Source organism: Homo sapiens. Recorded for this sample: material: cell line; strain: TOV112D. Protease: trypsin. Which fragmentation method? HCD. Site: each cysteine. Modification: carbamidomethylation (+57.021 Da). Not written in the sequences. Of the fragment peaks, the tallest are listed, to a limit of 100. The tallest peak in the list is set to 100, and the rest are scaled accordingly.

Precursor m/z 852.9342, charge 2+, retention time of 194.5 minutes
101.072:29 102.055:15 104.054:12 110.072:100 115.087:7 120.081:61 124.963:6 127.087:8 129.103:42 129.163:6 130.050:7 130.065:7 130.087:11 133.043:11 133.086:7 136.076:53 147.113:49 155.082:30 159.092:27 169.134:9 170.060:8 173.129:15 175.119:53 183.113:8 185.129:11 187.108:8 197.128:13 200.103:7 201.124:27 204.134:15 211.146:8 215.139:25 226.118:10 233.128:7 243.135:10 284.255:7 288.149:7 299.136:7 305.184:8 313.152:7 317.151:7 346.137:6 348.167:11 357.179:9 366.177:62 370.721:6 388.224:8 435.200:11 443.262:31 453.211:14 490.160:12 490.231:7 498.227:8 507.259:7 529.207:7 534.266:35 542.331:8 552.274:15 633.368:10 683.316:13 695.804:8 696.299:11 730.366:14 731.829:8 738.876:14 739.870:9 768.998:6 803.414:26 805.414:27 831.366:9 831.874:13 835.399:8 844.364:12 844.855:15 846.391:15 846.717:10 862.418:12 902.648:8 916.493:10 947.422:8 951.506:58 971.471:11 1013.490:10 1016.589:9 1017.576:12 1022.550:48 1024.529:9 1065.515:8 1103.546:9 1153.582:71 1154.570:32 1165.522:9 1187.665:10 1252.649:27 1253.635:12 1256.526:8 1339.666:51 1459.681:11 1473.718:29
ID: DLHSVMAPYFLQQR
Match confidence: confident, 99%
Modifications: none; Chemical formula: C77H117N21O21S; Calculated monoisotopic mass: 1703.8454 Da; Error: +5.0 ppm; Cleavages seen: 7 of 13; Order not fixed by the main ion series: D1-L2, P8-Q13
Ions assigned: 101.072 is immonium Q, 104.054 is immonium M, 110.072 is immonium H, 120.081 is immonium F, 136.076 is immonium Y, 175.119 is y1, 187.108 is internal SV, 201.124 is a2, 348.167 is b3-H2O, 366.177 is b3, 435.200 is b4-H2O, 453.211 is b4, 534.266 is b5-H2O, 552.274 is b5, 683.316 is b6, 730.366 is y12-NH3 2+, 738.876 is y12 2+, 951.506 is y7, 1022.550 is y8, 1153.582 is y9, 1252.649 is y10, 1339.666 is y11